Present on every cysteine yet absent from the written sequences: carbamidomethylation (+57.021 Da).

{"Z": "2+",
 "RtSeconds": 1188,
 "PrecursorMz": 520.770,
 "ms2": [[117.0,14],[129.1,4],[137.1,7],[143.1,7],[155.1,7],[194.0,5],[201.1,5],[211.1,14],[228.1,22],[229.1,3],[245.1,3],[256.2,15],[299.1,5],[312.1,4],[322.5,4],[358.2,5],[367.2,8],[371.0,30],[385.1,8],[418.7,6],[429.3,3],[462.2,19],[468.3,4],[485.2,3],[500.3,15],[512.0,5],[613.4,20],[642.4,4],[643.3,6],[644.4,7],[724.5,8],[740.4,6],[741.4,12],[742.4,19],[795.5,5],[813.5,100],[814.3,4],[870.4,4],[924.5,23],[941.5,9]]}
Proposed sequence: VQAELDETK[Label:13C(6)15N(2)] - 99%
Molecular formula: C37[13C]6H73N9[15N]2O18
Matched intensity: 69%
Cleavages seen: 8 of 8
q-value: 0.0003
Protein: Synaptobrevin homolog YKT6 (YKT6, O15498)
Taxon: Homo sapiens
Stretches of unproven order: none
Fragment annotation: y1-H2O+ (137.1); y1+ (155.1); b2-NH3+ (211.1); b2+ (228.1); y2+ (256.2); b3+ (299.1); y3-H2O+ (367.2); y3+ (385.1); y8-H2O++ (462.2); y4+ (500.3); p-H2O++ (512.0); y5+ (613.4); y6-H2O+ (724.5); y6+ (742.4); y7-H2O+ (795.5); y7+ (813.5); y7+ isotope (814.3); y8-NH3+ (924.5); y8+ (941.5)

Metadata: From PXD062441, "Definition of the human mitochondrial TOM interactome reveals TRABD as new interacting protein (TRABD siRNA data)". The material is from Homo sapiens. Conditions of this sample: strain: HEK293 Flp-In T-REx; material: whole cell lysate; medium: SILAC DMEM high glucose with 10% dialyzed FBS; time: 72 h after siRNA transfection; silac mix: TRABD siRNA versus non-targeting siRNA. Peptides were produced with trypsin as the protease. Acquisition details: instrument Orbitrap Ascend, fragmentation HCD. Fragment tolerance: 0.5 m/z.